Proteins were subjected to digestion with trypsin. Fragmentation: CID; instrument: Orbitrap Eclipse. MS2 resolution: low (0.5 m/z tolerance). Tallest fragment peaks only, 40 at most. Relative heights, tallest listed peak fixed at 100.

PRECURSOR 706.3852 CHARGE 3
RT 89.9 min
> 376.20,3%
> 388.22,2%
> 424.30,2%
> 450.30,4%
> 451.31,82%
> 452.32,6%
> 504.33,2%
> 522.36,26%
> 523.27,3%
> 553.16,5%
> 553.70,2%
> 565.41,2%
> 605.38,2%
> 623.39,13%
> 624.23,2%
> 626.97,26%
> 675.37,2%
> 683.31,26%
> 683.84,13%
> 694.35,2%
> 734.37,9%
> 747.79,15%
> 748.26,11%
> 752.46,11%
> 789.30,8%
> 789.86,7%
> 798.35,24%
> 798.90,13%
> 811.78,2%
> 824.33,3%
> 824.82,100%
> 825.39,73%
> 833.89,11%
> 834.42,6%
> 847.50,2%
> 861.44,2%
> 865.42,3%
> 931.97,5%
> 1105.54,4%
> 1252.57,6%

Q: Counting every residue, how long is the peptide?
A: Residues: 13.

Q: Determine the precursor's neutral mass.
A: Neutral mass: 2116.134 Da; formula: (m/z − 1.00728) × 3.

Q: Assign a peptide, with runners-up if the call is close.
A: [TMTpro]-APTTWDEFIETAK[TMTpro]
Confidence: 99%

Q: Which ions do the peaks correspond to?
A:
- 376.20: b1
- 451.31: y1
- 452.32: y1 iso1
- 504.33: y2-H2O
- 522.36: y2
- 523.27: y2 iso1
- 605.38: y3-H2O
- 623.39: y3
- 624.23: y3 iso1
- 626.97: b8++
- 675.37: b4
- 683.31: b9++
- 734.37: y4-H2O
- 747.79: b10++
- 752.46: y4
- 789.30: b11-H2O++
- 798.35: b11++
- 824.82: b12-H2O++
- 833.89: b12++
- 847.50: y5-H2O
- 861.44: b5
- 865.42: y5
- 1105.54: b7
- 1252.57: b8

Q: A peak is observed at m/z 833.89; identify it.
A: m/z 833.89 is labelled b12++, which refers to the first 12 residues (APTTWDEFIETA), charge 2+.

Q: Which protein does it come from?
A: Maltose/maltodextrin ABC transporter, substrate binding periplasmic protein MalE (KY5_2223, A0A291Q685), residues 175 to 187.

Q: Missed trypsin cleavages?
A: Count: 0.

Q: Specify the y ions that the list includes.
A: y1, y2, y3, y4 and y5.